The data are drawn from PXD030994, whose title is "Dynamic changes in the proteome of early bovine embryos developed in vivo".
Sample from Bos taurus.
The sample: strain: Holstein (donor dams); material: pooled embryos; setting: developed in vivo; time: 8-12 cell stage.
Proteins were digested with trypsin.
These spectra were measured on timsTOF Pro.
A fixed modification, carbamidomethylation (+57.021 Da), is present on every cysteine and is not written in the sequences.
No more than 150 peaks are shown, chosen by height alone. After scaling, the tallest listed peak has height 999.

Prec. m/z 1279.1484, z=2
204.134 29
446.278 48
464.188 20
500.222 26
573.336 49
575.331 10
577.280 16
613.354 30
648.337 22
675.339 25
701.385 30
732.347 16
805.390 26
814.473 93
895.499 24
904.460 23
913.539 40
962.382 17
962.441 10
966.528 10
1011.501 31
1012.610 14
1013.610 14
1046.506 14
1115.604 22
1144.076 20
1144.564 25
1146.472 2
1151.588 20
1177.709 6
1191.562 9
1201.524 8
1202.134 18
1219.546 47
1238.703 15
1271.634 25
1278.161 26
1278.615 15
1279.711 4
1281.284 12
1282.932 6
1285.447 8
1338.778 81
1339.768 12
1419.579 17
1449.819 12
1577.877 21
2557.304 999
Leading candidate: LFGEEVGTEEQPQTVVLQGAAGIGK (prob. 90%)
Modifications: none
Molecular formula: C112H181N29O39
Monoisotopic mass: 2556.3071 Da
Share of listed intensity explained: 73%
Bond coverage: 10 of 24
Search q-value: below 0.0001
Neutral mass: 2556.282 Da
Stretches of unproven order: L1-V6, T8-E9, E10-Q11, P12-T14, G19-I23, G24-K25
Assigned peaks: 204.134 y2, 573.336 y7, 701.385 y8, 814.473 y9, 913.539 y10, 1012.610 y11, 1338.778 y14, 675.339 b6, 732.347 b7, 962.441 b9, 1219.546 b11, 1449.819 y15-NH3, 1577.877 y16-H2O, 904.460 y18-H2O 2+, 1201.524 b11-H2O, 2557.304 parent, 1013.610 y11 isotope